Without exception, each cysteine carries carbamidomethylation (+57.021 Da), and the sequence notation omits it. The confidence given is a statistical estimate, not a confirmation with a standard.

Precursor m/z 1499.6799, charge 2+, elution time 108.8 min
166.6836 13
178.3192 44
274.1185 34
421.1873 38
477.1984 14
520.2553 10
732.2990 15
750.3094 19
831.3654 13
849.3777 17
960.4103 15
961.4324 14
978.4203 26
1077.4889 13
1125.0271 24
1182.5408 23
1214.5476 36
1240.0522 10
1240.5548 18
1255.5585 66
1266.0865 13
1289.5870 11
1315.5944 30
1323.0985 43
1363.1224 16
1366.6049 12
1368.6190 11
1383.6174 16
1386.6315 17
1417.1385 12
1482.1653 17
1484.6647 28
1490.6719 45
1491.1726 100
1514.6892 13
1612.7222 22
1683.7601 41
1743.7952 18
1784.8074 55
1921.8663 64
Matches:
#1 SWFVDDVEVHTAQTQPREEQ[+0.9840]FNSTF (confidence 0.75)
#2 SWFVDDVEVHTAQTQPREEQFN[+0.9840]STF (confidence 0.15)
The doubt is over which residue is modified.
Precursor neutral mass: 2997.345 Da
Marked peaks (best match): b(2)+ at 274.1185, b(3)+ at 421.1873, int(FVDD) at 477.1984, b(4)+ at 520.2553, b(6)-H2O+ at 732.2990, b(6)+ at 750.3094, b(7)-H2O+ at 831.3654, b(7)+ at 849.3777, b(8)-H2O+ at 960.4103, y(16)++ at 961.4324, b(8)+ at 978.4203, b(9)+ at 1077.4889, y(19)++ at 1125.0271, y(20)++ at 1182.5408, b(10)+ at 1214.5476, y(21)++ at 1240.0522, y(21)++ M+1 at 1240.5548, y(10)+ at 1255.5585, b(21)++ at 1266.0865, y(22)++ at 1289.5870, b(11)+ at 1315.5944, b(22)++ at 1323.0985, y(23)++ at 1363.1224, b(23)++ at 1366.6049, b(12)-H2O+ at 1368.6190, y(11)+ at 1383.6174, b(12)+ at 1386.6315, b(24)++ at 1417.1385, y(12)+ at 1484.6647, precursor-H2O++ at 1490.6719, precursor-NH3++ at 1491.1726, b(13)+ at 1514.6892, y(13)+ at 1612.7222, y(14)+ at 1683.7601, b(15)+ at 1743.7952, y(15)+ at 1784.8074, y(16)+ at 1921.8663

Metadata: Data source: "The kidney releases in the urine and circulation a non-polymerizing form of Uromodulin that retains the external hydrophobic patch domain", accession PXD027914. The sample material stems from Homo sapiens. Recorded for this sample: method: Orbitrap Fusion Lumos, chymotrypsin digest, EThcD. Digestion: chymotrypsin. Fragmentation: HCD.